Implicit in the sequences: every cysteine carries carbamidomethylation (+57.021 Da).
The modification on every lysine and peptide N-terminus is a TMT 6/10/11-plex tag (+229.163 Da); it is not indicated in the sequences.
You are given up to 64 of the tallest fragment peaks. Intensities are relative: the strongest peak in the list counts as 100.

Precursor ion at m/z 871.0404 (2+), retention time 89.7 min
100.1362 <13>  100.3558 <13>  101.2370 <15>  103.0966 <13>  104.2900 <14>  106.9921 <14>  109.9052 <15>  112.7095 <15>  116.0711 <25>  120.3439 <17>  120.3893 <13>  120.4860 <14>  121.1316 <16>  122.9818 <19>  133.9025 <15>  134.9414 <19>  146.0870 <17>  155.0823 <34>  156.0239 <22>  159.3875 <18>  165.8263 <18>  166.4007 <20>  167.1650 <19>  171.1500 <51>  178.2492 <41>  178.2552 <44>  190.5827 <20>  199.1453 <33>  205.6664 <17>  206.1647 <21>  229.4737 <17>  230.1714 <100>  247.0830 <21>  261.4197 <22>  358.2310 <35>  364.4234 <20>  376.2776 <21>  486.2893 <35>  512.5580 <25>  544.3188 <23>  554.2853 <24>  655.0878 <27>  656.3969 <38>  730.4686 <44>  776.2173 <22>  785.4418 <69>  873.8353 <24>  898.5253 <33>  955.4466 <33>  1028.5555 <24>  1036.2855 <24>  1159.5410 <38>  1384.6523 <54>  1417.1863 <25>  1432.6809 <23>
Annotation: 376.2776 is y1 +K; 730.4686 is y5; 358.2310 is b1 +Q; 486.2893 is b2 +Q; 656.3969 is b4 +AV; 785.4418 is b5 +E; 898.5253 is b6 +I; 230.1714 is intact tag
Suggested sequence: QQAVEILPTGVK
Confidence: confident
Monoisotopic mass: 1740.0551 Da | Precursor error: +6.4 ppm | Source protein: DUF3893 domain-containing protein (Dhaf_0647, B8FVS6) | Residues whose order the peaks leave open: A3-V4, P8-V11

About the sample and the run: Species of origin: Desulfitobacterium hafniense DCB-2. Experimental condition: strain: DCB-2; material: cells; extract: OFF-Gel peptide fraction; fraction: 06. Digestion was done with trypsin. Note that the data were acquired on Orbitrap Fusion Lumos with HCD fragmentation.